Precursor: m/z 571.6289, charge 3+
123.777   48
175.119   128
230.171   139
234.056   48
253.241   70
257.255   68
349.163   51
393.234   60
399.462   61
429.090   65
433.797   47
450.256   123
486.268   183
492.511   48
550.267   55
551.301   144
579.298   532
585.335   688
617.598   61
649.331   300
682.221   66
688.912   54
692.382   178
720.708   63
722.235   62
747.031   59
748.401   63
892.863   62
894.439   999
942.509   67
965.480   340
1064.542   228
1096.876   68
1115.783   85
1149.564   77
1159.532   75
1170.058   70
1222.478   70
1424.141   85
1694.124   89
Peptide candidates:
1. (tmt)-YGELSDAVVIM(ox)DR, probability 0.99
PTMs: a TMT 6/10/11-plex tag on the N-terminus and oxidation on M11; Chemical formula: C71[13C]4H122N17[15N]O25S; Calculated monoisotopic mass: 1711.8654 Da; Protein match: RNA-binding protein Musashi (MGAL_10B036119, A0A8B6D2Y9); Precursor neutral mass: 1711.865 Da; Order taken from the database: S5-D6, I10-D12
Peak labels:
- y_1, 175.119
- tag ion, 230.171
- b_1, 393.234
- b_2, 450.256
- y_4-CH4SO, 486.268
- y_4, 550.267
- a_3, 551.301
- b_3, 579.298
- y_5-CH4SO, 585.335
- y_5, 649.331
- b_4, 692.382
- y_6, 748.401
- b_6, 894.439
- b_7, 965.480
- b_8, 1064.542

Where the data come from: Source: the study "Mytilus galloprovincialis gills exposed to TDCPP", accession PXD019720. The sample derives from Mytilus galloprovincialis. Conditions of this sample: run type: fraction series; material: gills; mixed conditions: control, solvent control (acetone) and TDCPP 10 µg/L at 7 and 28 days; extract: high pH reversed-phase peptide fraction; fraction: fraction 3. Enzymatic digestion was performed using trypsin. The mass spectrometer used for acquisition was LTQ Orbitrap Elite.